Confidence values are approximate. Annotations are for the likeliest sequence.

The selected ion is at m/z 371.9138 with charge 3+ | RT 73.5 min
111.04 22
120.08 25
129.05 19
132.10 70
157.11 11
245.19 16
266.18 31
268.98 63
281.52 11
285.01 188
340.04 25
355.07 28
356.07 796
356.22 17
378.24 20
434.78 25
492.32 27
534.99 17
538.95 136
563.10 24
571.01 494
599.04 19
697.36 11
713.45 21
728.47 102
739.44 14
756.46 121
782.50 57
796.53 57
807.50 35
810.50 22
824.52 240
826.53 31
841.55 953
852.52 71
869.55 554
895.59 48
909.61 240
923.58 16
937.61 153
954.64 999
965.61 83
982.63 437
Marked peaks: 132.10 is y1 +L, 245.19 is y2 +L, 756.46 is b6, 869.55 is b7 +L, 982.63 is b8 +L, 739.44 is b6-17, 852.52 is b7-17, 965.61 is b8-17, 728.47 is a6, 841.55 is a7, 954.64 is a8, 713.45 is int. PRKAFL, 120.08 is imm F
Candidates, best first:
- RPRKAFLLL (90%)
Mods: none
Formula: C53H92N16O10
Calculated mass: 1112.7182 Da
Backbone bonds with an ion: 3 of 8
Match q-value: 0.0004
Species: Homo sapiens
Observed mass: 1112.720 Da

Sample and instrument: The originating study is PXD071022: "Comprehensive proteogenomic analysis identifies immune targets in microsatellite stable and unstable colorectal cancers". The sample material stems from Homo sapiens. No enzymatic digestion preceded the measurement of these peptides. Note that the instrument was Orbitrap Ascend.